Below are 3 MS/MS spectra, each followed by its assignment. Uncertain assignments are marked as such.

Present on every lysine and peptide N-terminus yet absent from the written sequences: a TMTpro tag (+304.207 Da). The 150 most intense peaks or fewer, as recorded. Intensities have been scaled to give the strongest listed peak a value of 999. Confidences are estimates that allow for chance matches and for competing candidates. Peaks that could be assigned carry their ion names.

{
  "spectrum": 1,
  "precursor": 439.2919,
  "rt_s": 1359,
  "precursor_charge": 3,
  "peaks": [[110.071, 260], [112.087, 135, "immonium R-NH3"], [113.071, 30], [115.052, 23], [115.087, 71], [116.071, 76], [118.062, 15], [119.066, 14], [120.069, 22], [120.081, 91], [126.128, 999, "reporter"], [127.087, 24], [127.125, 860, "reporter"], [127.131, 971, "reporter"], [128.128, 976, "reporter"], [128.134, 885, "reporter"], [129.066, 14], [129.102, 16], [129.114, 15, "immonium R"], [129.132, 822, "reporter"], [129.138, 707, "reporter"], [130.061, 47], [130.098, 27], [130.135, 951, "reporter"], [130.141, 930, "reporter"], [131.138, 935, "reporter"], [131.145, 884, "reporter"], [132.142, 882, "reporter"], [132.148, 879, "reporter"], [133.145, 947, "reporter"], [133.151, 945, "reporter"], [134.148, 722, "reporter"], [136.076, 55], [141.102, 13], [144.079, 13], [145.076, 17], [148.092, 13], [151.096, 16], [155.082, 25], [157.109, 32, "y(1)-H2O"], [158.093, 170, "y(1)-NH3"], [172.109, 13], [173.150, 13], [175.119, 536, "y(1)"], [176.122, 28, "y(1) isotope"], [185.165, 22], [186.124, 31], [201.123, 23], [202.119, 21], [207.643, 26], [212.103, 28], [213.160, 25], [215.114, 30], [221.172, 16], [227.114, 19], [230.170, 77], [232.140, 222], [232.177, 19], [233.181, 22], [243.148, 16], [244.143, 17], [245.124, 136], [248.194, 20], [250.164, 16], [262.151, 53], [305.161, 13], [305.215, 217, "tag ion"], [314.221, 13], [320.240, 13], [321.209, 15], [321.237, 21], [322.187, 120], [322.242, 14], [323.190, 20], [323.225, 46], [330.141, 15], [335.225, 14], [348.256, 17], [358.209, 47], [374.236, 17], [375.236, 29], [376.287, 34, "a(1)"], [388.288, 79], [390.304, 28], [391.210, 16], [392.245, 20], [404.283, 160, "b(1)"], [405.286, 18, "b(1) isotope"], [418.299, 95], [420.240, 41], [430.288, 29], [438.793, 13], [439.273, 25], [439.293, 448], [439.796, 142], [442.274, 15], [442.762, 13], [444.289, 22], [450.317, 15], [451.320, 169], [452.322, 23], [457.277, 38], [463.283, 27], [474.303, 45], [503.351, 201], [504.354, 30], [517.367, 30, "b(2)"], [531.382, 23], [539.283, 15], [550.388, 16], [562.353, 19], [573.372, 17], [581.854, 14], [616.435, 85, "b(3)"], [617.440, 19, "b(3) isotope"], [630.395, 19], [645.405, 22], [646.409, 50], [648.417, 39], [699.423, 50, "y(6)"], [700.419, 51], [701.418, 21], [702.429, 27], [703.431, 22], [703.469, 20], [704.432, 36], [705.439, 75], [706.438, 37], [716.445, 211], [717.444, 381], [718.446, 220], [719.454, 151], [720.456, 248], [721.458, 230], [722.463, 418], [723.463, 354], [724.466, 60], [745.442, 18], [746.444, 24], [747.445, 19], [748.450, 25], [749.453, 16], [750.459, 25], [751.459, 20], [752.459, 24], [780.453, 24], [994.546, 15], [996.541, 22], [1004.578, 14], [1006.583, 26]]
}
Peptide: VIVGTIRPR picked at isotope +1 (40%)
Neutral mass: 1314.854 Da (M+1 peak)

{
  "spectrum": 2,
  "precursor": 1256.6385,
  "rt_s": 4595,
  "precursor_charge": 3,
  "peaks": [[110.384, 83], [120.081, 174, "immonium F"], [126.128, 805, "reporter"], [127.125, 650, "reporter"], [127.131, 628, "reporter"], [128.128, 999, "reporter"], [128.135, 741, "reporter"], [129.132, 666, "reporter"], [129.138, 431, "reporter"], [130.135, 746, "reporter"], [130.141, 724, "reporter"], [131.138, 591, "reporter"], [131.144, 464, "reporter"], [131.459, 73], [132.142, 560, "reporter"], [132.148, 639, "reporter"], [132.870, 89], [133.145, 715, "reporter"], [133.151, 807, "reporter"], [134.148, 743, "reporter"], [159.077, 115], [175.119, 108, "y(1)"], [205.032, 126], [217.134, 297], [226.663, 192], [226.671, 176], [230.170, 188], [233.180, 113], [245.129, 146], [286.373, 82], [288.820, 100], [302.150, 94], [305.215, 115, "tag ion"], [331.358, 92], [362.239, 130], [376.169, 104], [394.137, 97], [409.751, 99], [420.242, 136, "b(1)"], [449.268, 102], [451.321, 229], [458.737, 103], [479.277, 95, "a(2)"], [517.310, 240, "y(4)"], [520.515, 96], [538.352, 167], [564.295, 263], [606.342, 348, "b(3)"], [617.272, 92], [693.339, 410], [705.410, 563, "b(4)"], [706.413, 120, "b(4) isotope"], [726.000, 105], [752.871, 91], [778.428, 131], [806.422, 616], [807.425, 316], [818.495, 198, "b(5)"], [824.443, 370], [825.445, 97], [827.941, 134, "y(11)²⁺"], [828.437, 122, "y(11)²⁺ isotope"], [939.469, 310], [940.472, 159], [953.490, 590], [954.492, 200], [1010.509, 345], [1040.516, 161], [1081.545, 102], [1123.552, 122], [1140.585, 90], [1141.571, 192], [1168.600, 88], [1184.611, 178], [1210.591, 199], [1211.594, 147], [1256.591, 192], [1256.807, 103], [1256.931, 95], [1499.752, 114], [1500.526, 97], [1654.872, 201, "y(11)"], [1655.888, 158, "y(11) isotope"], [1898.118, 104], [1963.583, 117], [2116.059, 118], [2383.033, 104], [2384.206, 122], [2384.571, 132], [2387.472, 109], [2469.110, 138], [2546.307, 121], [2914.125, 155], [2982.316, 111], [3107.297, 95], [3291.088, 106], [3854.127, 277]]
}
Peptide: DSVVLNFNPFMAFNPDPKSEYNDQLTR picked at isotope +1 (70%) or DSVVLNFN[Deamidated]PFMAFNPDPKSEYNDQLTR (10%) or DSVVLN[Deamidated]FNPFMAFNPDPKSEYNDQLTR (10%)
A deamidated peptide is hard to tell from a heavier isotope of the unmodified one.
Neutral mass: 3766.894 Da (M+1 peak)

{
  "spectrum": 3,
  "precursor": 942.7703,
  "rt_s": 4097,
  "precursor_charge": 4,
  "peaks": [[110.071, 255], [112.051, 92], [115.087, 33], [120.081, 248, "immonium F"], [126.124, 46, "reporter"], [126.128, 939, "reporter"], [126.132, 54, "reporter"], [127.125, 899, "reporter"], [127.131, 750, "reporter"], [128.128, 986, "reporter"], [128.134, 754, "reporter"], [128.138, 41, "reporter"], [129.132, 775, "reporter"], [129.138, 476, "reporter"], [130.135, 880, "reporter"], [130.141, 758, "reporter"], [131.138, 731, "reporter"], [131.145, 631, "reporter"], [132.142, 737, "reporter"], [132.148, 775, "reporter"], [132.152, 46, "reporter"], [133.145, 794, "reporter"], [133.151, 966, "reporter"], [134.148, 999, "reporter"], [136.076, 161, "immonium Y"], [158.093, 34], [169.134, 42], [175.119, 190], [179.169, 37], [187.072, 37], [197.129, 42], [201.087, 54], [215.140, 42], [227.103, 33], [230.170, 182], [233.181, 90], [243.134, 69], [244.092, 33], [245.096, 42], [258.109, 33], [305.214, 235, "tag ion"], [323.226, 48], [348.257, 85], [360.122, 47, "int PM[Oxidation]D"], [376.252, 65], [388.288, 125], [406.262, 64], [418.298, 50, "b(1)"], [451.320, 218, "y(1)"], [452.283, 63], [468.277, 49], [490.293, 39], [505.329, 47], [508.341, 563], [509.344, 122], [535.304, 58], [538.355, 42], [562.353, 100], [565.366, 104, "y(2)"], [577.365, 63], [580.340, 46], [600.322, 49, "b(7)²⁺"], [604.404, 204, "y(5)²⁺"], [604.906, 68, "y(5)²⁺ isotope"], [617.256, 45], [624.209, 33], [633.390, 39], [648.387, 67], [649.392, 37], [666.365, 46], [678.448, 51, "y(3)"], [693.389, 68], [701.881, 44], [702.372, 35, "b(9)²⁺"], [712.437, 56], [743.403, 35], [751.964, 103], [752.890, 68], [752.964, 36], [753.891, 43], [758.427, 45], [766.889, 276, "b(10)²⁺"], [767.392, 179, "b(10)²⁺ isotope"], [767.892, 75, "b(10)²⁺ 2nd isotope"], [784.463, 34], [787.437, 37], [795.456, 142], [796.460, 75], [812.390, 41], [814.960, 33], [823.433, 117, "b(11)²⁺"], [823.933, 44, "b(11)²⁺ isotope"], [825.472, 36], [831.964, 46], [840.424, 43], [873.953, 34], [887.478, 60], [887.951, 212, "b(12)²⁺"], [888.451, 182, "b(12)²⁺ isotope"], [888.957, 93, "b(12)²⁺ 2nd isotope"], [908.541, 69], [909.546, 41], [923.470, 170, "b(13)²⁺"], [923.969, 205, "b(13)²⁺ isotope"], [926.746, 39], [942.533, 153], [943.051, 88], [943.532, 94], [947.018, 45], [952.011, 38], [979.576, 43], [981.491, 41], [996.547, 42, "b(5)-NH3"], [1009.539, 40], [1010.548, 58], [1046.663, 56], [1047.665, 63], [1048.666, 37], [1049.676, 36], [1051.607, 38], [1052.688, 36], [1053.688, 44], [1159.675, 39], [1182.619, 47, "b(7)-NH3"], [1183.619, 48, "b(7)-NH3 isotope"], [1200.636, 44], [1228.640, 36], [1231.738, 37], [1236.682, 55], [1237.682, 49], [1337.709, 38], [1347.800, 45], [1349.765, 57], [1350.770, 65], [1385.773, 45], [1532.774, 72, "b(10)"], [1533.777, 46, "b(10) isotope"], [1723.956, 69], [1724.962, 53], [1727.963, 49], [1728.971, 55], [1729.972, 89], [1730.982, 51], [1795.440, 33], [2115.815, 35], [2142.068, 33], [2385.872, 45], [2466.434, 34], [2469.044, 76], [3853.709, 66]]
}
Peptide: IREYFGEFGEIEAIELPM[Oxidation]DPKLNK picked at isotope +1 (90%)
PTMs: oxidation on M18; Calculated mass: 3766.0473 Da; Neutral mass: 3767.052 Da (M+1 peak); Order not fixed by the main ion series: R2-E7, F8-G9, I14-D19, P20-K21

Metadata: Sample source (organism): Homo sapiens. Sample conditions: strain: LNCaP; material: nuclear lysate. Protease used: trypsin. MS2 spectra: HCD, acquired on Orbitrap Exploris 480.